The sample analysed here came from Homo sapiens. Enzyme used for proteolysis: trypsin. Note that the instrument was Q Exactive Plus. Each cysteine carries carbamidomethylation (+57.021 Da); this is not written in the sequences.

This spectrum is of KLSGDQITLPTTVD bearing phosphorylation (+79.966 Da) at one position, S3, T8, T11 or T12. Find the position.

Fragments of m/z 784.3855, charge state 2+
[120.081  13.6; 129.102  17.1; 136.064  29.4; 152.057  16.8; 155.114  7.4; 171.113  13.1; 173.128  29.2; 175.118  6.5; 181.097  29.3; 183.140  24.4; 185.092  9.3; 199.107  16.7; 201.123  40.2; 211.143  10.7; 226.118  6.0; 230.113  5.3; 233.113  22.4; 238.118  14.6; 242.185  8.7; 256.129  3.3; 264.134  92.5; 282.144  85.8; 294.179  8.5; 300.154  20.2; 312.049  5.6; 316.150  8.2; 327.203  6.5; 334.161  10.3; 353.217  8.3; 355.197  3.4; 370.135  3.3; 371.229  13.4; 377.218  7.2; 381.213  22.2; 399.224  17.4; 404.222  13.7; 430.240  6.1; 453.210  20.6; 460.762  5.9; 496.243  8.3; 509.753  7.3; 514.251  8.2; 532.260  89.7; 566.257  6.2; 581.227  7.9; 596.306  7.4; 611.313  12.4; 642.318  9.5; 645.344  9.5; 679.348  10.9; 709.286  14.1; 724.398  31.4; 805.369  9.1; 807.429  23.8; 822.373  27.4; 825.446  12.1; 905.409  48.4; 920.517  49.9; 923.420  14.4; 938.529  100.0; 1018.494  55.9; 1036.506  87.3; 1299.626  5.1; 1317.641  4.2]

Supporting ion data: b(5) at 581.227, b(6) at 709.286 and b(7) at 822.373. Fit: S3, not T8. y(5) at 532.260, b(7) at 822.373 and b(9) at 1036.506 can be matched with the modification on S3, but not with it on T11. A fit to y(5) at 532.260, b(7) at 822.373 and b(9) at 1036.506 is obtained with S3 and not with T12. Result: site S3, KLS(+79.97)GDQITLPTTVD.

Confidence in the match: near certain
Annotated peaks:
y(2): 233.113
y(3): 334.161
y(5): 532.260
y(6): 645.344
b(2): 242.185
b(5): 581.227
b(6): 709.286
b(7): 822.373
b(8): 923.420
b(9): 1036.506
y(3)-18: 316.150
y(5)-18: 514.251
b(6)-98: 611.313
b(7)-98: 724.398
b(8)-98: 825.446
b(8)-18: 905.409
b(8)-18^2: 453.210
b(9)-98: 938.529
b(9)-18: 1018.494
b(9)-18^2: 509.753
b(12)-18: 1317.641
internal PT-28: 171.113
internal TV-28: 173.128
internal PT-18: 181.097
internal PT: 199.107
internal TV: 201.123
internal LP: 211.143
internal PTT-18: 282.144
internal PTT: 300.154
internal PTTV: 399.224